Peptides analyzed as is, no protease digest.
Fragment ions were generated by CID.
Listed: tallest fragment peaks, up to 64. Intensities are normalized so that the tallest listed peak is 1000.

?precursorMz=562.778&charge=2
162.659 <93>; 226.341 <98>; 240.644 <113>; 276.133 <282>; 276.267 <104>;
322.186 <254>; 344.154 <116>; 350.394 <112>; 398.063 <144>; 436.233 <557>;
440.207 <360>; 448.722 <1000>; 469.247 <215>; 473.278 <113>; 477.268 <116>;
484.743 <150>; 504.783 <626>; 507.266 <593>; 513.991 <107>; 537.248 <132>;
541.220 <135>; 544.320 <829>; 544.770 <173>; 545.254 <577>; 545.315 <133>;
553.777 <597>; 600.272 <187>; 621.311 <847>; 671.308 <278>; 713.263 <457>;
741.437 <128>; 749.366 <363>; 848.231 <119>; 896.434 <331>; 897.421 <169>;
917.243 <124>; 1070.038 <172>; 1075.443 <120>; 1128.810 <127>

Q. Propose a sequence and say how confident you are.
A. {"EVFQNANFR": 0.99}

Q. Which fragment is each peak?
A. 448.722 -> y7²⁺, 621.311 -> y5, 553.777 -> prec-H2O²⁺, 507.266 -> y4, 436.233 -> y3, 749.366 -> y6, 440.207 -> y7-NH3²⁺, 896.434 -> y7, 276.133 -> int FQ, 671.308 -> b6-H2O, 322.186 -> y2, 600.272 -> b5-H2O